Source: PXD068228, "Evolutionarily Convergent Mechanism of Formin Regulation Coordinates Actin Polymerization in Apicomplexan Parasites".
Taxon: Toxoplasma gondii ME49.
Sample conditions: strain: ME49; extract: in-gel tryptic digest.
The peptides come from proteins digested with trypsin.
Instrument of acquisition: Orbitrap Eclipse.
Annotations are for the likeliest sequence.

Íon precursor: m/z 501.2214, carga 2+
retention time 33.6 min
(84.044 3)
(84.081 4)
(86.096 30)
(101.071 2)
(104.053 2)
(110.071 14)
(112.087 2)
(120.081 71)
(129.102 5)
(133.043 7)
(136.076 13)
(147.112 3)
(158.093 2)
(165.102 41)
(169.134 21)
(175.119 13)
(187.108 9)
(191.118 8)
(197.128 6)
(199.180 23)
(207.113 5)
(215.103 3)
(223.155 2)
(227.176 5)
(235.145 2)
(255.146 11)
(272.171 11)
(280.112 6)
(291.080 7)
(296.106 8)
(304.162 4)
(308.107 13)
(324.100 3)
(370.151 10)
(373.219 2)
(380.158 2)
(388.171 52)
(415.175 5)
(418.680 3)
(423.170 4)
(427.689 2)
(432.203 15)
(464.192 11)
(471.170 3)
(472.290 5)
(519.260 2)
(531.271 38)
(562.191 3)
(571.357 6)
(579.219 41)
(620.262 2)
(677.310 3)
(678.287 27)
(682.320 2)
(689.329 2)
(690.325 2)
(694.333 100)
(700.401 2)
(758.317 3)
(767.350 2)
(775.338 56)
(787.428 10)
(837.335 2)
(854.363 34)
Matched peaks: {"y5": 694.333, "imm F": 120.081, "y4": 531.271, "y6": 854.363, "y3": 432.203, "b2": 308.107, "y1": 175.119, "imm Y": 136.076, "y2": 272.171, "y2-NH3": 255.146, "C[Carbamidomethyl]Y-CO internal": 296.106, "imm C(cam)": 133.043, "a2": 280.112, "y3-NH3": 415.175, "C[Carbamidomethyl]YV internal": 423.170, "b3": 471.170, "y5-NH3": 677.310, "C[Carbamidomethyl]Y internal": 324.100, "y6++": 427.689, "imm R-NH3": 112.087, "y1-NH3": 158.093, "y6-NH3": 837.335}
Sequences that fit:
1. FC[Carbamidomethyl]YVC[Carbamidomethyl]PR	99%
Mods: carbamidomethylation on C2 and carbamidomethylation on C5 | Chemical formula: C44H64N12O11S2